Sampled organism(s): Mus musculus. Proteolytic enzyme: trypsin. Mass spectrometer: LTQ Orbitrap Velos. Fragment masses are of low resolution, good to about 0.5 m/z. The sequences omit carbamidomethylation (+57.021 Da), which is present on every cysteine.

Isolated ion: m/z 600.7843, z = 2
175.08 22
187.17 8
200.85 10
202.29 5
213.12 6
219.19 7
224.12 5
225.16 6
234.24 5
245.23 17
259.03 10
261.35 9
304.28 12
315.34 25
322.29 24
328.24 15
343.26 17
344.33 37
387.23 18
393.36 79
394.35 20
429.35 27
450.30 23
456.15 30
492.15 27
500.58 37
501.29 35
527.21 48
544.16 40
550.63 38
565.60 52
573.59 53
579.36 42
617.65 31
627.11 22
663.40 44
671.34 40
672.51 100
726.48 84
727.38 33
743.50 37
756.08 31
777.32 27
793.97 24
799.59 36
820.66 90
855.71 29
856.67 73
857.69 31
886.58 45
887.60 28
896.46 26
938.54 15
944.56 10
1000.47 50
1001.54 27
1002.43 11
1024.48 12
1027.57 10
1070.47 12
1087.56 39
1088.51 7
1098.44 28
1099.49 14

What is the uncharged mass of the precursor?
1199.554 Da, the result of (m/z minus 1.00728) times 2.

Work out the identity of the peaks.
y1 +R 175.08, y2 +F 322.29, y3 +A 393.36, y4 +W 579.36, y5 +F 726.48, y6 +C 886.58, y7 +N 1000.47, y8 +S 1087.56, b3 +LSN 315.34, y2-H2O 304.28, y3+i 394.35, y5+i 727.38, y6+i 887.60, y7+i 1001.54, y8+i 1088.51

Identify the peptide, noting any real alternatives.
1. LSNCFWAFR 99%

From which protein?
Cytoplasmic dynein 2 intermediate chain 1 (Dync2i1, Q8C761), residues 681 to 689.